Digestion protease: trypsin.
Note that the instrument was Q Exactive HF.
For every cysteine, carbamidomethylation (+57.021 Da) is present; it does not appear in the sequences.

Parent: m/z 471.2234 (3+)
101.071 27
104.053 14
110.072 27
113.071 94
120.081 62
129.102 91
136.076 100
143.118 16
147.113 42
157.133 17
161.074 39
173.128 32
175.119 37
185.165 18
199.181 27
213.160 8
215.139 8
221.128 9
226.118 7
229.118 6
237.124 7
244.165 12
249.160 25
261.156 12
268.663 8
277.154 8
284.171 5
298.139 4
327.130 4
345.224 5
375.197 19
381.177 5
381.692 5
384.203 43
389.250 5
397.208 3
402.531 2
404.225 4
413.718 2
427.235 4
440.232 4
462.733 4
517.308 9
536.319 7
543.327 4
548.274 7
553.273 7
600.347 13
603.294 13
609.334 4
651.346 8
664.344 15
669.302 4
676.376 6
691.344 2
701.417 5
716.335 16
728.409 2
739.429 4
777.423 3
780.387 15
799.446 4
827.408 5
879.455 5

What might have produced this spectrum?
GMQDTVEDFKNK (0.99)

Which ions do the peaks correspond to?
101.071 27 immonium Q
104.053 14 immonium M
110.072 27 n/a
113.071 94 n/a
120.081 62 immonium F
129.102 91 y_1-H2O
136.076 100 n/a
143.118 16 n/a
147.113 42 y_1
157.133 17 n/a
161.074 39 a_2
173.128 32 n/a
175.119 37 n/a
185.165 18 n/a
199.181 27 n/a
213.160 8 n/a
215.139 8 n/a
221.128 9 n/a
226.118 7 n/a
229.118 6 n/a
237.124 7 n/a
244.165 12 n/a
249.160 25 n/a
261.156 12 y_2
268.663 8 y_4(2+)
277.154 8 n/a
284.171 5 n/a
298.139 4 n/a
327.130 4 n/a
345.224 5 n/a
375.197 19 n/a
381.177 5 n/a
381.692 5 y_6-H2O(2+)
384.203 43 n/a
389.250 5 y_3
397.208 3 n/a
402.531 2 n/a
404.225 4 n/a
413.718 2 n/a
427.235 4 n/a
440.232 4 y_7(2+)
462.733 4 n/a
517.308 9 n/a
536.319 7 y_4
543.327 4 n/a
548.274 7 y_9(2+)
553.273 7 n/a
600.347 13 n/a
603.294 13 y_10-H2O(2+)
609.334 4 n/a
651.346 8 y_5
664.344 15 n/a
669.302 4 y_11-NH3(2+)
676.376 6 n/a
691.344 2 n/a
701.417 5 n/a
716.335 16 n/a
728.409 2 n/a
739.429 4 n/a
777.423 3 n/a
780.387 15 y_6
799.446 4 n/a
827.408 5 n/a
879.455 5 y_7

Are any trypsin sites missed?
The sequence shows 1: after K10.

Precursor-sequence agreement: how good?
Taking 471.2223 as the calculated m/z, the error equals +2.4 ppm.